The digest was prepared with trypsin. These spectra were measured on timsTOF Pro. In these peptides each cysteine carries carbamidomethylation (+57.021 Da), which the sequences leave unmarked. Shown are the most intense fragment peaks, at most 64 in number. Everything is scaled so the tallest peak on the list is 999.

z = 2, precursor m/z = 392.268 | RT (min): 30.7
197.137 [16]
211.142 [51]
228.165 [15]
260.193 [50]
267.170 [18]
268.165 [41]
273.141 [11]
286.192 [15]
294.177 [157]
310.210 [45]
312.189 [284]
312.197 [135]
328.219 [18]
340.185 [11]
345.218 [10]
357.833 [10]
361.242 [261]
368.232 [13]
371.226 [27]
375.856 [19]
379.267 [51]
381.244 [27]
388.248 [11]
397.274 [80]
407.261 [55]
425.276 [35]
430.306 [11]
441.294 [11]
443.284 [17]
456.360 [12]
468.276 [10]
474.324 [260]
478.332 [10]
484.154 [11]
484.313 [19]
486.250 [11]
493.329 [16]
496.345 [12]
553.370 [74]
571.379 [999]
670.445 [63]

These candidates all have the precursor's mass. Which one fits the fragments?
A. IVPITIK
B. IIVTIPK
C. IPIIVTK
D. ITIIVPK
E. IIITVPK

It's A: IVPITIK.

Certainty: 99%
Matched peaks:
| m/z | ion |
|---|---|
| 571.379 | y5 |
| 312.189 | internal-PIT |
| 361.242 | y3 |
| 474.324 | y4 |
| 294.177 | internal-PIT-H2O |
| 553.370 | y5-H2O |
| 670.445 | y6 |
| 211.142 | internal-PI |
| 260.193 | y2 |
| 310.210 | b3 |
| 425.276 | internal-PITI |
| 328.219 | internal-ITI |
| 286.192 | y5^2 |